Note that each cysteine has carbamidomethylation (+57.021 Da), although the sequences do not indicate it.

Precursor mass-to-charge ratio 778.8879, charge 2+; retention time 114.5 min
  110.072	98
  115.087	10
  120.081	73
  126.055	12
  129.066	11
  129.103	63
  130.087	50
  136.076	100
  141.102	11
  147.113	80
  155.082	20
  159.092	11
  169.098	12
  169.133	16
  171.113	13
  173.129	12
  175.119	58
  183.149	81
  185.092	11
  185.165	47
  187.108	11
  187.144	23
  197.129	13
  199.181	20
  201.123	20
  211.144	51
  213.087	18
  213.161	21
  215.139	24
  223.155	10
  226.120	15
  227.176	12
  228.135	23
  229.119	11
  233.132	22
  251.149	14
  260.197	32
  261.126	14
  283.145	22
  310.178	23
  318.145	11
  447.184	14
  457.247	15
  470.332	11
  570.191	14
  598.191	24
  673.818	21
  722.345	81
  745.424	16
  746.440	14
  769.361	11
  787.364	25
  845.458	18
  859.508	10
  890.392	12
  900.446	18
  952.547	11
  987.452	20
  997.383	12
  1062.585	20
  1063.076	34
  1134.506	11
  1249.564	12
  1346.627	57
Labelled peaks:
  120.081 Imm-F
  129.103 y1-H2O
  130.087 y1-NH3
  136.076 Imm-Y
  147.113 y1
  155.082 int(PG)
  171.113 int(LG)
  183.149 a2
  211.144 b2
  228.135 int(LGG)
  310.178 y2
  318.145 int(PGY)
  457.247 y3
  673.818 y12++
  722.345 y13++
  787.364 y7
  900.446 y8
  1249.564 y11
  1346.627 y12
Possible peptides: {"LPPGYELGGTDFYK": "99%"}
Formula: C74H105N15O22; Calculated mass: 1555.7559 Da; Precursor error: +3.5 ppm; Cleavages seen: 8 of 13; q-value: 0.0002; Protein: Zasp-like motif domain-containing protein (pqn-22, H2KZA3); Position in protein: 293-306; Species: Caenorhabditis elegans

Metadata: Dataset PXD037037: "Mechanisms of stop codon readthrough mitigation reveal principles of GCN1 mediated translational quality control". The study covers Caenorhabditis elegans and Homo sapiens. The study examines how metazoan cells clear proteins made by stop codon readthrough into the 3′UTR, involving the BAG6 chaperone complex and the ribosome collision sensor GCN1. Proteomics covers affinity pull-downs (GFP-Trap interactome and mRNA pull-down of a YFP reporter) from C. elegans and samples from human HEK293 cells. Digestion enzyme: trypsin. The spectra come from Q Exactive HF, and fragmentation was by HCD.